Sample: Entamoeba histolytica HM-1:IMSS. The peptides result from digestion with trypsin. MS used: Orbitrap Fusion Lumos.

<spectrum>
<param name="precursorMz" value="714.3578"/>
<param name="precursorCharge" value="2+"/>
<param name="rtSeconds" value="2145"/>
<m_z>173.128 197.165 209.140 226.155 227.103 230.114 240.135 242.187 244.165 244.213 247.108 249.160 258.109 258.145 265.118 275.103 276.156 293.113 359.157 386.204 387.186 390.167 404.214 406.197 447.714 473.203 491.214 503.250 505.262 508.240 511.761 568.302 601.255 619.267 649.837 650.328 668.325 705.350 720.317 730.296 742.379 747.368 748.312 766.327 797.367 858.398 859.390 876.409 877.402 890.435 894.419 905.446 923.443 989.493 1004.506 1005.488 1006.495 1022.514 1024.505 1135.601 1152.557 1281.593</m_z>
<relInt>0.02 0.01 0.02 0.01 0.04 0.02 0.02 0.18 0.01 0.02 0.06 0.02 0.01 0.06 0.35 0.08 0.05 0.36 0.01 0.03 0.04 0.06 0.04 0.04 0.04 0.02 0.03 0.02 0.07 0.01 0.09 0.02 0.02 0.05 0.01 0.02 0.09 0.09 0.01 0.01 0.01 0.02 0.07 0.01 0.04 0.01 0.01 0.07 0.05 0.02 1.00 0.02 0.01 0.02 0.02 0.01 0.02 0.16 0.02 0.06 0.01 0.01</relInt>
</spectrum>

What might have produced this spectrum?
#1 EYLKPEYTQEK (confidence 99%)

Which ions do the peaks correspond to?
226.16: int KP, 227.10: int PE, 230.11: int TQ, 242.19: int LK, 258.11: int QE, 258.15: y2-18, 265.12: a2, 275.10: b2-18, 276.16: y2, 293.11: b2, 359.16: int TQE, 386.20: y3-18, 387.19: y3-17, 390.17: int PEY, 404.21: y3, 406.20: b3, 447.71: y7^2+, 491.21: int PEYT, 503.25: y8-17^2+, 505.26: y4, 511.76: y8^2+, 568.30: y9^2+, 649.84: y10^2+, 668.33: y5, 705.35: parent-18^2+, 742.38: b6-18, 748.31: int PEYTQE, 797.37: y6, 876.41: y7-18, 877.40: y7-17, 894.42: y7, 905.45: b7-18, 923.44: b7, 1004.51: y8-18, 1005.49: y8-17, 1006.50: b8-18, 1022.51: y8, 1024.51: b8, 1135.60: y9, 1152.56: b9, 1281.59: b10

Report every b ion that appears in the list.
b2, b3, b7, b8, b9 and b10.

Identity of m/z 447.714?
The peak at m/z 447.714 comes from y7^2+, that is, the last 7 residues (PEYTQEK), charge 2+.